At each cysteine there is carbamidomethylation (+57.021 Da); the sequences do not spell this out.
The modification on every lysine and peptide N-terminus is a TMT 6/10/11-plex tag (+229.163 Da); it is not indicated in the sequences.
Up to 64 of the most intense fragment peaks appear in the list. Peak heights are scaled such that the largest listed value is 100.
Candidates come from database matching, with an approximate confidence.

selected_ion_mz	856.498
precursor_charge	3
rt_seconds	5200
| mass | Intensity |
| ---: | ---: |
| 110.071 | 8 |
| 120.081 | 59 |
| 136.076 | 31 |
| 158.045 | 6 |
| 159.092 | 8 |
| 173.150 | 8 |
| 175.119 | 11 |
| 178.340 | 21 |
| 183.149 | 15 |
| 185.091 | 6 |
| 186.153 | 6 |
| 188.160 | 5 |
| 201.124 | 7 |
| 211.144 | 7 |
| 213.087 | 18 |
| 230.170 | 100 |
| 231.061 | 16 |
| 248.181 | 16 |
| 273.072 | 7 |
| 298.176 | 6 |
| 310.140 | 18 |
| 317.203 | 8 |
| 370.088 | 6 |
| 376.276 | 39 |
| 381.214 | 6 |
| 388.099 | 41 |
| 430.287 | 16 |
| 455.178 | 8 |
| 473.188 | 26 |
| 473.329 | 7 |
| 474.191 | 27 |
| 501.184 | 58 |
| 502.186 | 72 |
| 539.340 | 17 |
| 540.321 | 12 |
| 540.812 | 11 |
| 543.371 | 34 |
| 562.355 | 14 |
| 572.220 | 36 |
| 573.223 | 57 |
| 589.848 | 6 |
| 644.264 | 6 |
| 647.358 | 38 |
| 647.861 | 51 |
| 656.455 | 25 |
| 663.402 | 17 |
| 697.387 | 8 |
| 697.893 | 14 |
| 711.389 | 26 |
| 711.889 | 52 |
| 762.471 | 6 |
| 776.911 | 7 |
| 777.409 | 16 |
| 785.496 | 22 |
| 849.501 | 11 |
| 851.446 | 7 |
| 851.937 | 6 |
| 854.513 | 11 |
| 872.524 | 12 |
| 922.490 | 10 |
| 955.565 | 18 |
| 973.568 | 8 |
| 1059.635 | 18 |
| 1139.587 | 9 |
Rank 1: SIILESTYTGTLPISVTWK (99%)
Chemical formula: C114[13C]8H197N23[15N]2O34 | Calculated monoisotopic mass: 2566.4664 Da | Intensity explained: 32% | Precursor neutral mass: 2566.472 Da | Residues the ladder does not order: Y8-L12, P13-I14
Explained peaks:
Imm-Y	136.076
Imm-W	159.092
cleaved tag	230.170
int PIS	298.176
b1	317.203
y1	376.276
b2	430.287
b3	543.371
y2	562.355
b4	656.455
y3	663.402
y4	762.471
b5	785.496
y5	849.501
b6-H2O	854.513
b6	872.524
b7-H2O	955.565
b7	973.568
y7	1059.635

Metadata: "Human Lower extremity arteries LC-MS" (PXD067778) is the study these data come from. organism=Homo sapiens. The sample: material: lower extremity artery. Enzymatic digestion was performed using trypsin. MS instrument: TripleTOF 5600 | fragmentation: HCD.